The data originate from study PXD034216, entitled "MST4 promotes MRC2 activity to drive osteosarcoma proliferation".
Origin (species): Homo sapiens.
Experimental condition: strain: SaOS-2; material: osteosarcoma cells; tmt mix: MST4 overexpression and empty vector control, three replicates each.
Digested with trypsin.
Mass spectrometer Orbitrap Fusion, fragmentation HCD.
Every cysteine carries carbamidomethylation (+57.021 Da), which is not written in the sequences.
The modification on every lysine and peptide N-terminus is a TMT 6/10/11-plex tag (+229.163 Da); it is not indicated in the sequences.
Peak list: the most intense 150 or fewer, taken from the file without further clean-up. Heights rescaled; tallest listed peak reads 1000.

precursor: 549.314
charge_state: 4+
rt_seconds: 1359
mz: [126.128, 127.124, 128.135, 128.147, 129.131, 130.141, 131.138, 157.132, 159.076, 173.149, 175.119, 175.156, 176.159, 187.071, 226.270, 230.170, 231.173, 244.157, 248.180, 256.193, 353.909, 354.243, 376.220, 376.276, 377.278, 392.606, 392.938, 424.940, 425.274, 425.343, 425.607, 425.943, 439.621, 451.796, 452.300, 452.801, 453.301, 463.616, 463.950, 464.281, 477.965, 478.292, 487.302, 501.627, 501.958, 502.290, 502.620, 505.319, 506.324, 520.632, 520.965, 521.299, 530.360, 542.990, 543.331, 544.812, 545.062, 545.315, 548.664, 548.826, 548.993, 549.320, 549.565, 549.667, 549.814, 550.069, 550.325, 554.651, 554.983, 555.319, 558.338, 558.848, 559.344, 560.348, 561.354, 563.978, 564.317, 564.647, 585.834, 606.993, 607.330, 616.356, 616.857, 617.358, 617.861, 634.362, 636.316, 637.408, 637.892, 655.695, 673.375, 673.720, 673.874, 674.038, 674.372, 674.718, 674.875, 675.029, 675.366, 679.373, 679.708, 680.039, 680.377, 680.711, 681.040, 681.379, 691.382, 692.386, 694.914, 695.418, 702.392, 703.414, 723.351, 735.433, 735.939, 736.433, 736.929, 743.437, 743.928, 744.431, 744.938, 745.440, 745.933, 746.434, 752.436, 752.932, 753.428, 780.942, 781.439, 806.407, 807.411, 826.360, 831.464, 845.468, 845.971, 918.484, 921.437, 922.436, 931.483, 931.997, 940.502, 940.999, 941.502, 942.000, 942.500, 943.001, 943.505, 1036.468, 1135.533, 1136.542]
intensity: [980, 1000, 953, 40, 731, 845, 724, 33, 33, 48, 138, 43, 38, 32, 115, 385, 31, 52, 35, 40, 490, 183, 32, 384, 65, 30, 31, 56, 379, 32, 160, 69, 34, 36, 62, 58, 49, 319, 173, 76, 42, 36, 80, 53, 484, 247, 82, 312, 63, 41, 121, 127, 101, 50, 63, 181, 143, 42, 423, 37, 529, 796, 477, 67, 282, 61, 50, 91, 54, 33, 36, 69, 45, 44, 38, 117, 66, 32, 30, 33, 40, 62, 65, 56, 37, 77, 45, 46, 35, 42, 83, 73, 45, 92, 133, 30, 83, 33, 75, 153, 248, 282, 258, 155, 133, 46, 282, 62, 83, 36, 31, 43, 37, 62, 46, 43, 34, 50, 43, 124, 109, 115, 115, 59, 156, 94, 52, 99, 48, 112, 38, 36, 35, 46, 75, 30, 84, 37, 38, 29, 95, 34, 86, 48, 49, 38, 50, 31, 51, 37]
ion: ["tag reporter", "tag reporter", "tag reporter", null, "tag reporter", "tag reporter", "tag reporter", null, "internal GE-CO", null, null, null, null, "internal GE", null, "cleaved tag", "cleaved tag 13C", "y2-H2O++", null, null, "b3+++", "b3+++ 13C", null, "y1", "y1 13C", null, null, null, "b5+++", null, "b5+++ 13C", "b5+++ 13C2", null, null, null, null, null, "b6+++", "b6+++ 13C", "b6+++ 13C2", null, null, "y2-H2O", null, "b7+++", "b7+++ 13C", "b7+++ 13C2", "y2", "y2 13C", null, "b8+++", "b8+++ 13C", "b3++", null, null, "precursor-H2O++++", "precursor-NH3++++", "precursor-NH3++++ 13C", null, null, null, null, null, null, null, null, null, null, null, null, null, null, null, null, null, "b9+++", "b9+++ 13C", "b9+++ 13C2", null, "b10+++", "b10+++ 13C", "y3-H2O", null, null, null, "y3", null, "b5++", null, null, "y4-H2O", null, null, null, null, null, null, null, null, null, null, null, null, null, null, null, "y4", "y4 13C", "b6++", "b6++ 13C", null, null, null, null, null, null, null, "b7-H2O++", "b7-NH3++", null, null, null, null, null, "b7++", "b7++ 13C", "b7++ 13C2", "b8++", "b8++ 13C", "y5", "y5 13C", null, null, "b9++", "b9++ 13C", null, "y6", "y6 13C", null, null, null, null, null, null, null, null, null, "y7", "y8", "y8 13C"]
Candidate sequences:
1. KKDVDDDGEEK [very high]
Modifications: only the fixed ones; Formula: C83[13C]16H164N18[15N]4O32; Monoisotopic mass: 2193.2300 Da; Explained intensity: 61%; Bonds covered: 8 of 10; Source protein: ATP-binding cassette sub-family F member 1 (ABCF1, Q8NE71); Residues: 85-95; Neutral mass: 2193.227 Da; Stretches of unproven order: K1-D3